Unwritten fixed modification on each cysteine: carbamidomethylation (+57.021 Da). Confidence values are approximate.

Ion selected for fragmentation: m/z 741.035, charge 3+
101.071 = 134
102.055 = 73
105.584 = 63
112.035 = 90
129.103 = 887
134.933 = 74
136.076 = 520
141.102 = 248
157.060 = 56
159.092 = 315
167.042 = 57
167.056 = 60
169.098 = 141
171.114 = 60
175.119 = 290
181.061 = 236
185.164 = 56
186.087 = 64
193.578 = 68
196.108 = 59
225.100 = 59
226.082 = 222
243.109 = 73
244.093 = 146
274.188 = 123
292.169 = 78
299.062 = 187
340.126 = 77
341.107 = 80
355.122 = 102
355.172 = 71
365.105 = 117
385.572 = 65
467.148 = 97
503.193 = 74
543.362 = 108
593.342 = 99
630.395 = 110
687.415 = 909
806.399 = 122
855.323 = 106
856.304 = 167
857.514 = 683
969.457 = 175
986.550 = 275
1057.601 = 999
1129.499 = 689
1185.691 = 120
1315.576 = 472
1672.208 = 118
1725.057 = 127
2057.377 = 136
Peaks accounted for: 175.119 -> y1 | 274.188 -> y2 | 543.362 -> y5 | 630.395 -> y6 | 687.415 -> y7 | 857.514 -> y9 | 1057.601 -> y11 | 1185.691 -> y12 | 243.109 -> b2 | 225.100 -> b2-18 | 226.082 -> b2-17 | 340.126 -> b3-18 | 341.107 -> b3-17 | 855.323 -> b8-18 | 856.304 -> b8-17 | 101.071 -> a1 | 171.114 -> int GL | 186.087 -> int GQ | 244.093 -> int NE | 102.055 -> E immonium | 136.076 -> Y immonium
Best match: QNDSGQNEYKAEGLGSGVIVR, 99%
PTMs: none
Calculated mass: 2220.0771 Da
Share of listed intensity explained: 49%
Cleavages seen: 9 of 20
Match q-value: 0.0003
Residues the ladder does not order: Q1-N2, D3-Y9, A11-E12, G13-L14, G17-I19

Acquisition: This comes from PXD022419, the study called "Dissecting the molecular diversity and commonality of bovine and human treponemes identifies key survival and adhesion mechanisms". Recorded for this sample: organism: Treponema pedis; material: cell pellet. Digestion: trypsin. The mass spectrometer used for acquisition was Q Exactive.